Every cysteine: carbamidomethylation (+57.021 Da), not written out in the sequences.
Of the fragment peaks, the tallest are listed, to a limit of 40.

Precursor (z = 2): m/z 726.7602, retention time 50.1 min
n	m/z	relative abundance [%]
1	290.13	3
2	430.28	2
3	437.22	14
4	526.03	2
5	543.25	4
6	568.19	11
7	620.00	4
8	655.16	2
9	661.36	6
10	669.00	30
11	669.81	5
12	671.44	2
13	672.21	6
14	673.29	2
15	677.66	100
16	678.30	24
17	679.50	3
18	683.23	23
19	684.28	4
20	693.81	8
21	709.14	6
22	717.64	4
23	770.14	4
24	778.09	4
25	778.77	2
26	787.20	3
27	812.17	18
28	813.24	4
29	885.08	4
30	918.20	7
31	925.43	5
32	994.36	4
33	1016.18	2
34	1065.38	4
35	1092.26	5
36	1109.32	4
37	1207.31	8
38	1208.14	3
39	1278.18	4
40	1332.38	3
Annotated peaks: 677.66: precursor-H3PO4++, 683.23: y5, 812.17: y6, 437.22: y3, 568.19: y4, 1207.31: y9, 918.20: b8-H3PO4, 672.21: b6-H3PO4, 661.36: y10++, 1092.26: y8, 925.43: y7, 770.14: b6, 543.25: b5-H3PO4, 994.36: y8-H3PO4, 1109.32: y9-H3PO4, 717.64: precursor-H2O++, 1278.18: b10, 885.08: b7, 684.28: y5 isotope, 813.24: y6 isotope, 1065.38: b9-H3PO4, 290.13: y2, 1208.14: y9 isotope, 787.20: b7-H3PO4, 1016.18: b8, 673.29: b6-H3PO4 isotope, 430.28: b4-H3PO4
Possible sequences:
1) MNDS[Phospho]LEDMFDR: near certain
Formula: C55H86N15O25PS2; Calculated monoisotopic mass: 1451.5098 Da; Matched intensity: 73%; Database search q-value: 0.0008; Protein: DNA endonuclease RBBP8 (Rbbp8, Q80YR6); Precursor neutral mass: 1451.506 Da

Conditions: Organism: Mus musculus. Sample details: run type: fraction series; material: testis; extract: phosphopeptides, SCX-IMAC enrichment; fraction: 4. Proteolytic enzyme: trypsin. Acquisition details: instrument LTQ Orbitrap, fragmentation CID. MS2 resolution: low (0.5 m/z tolerance).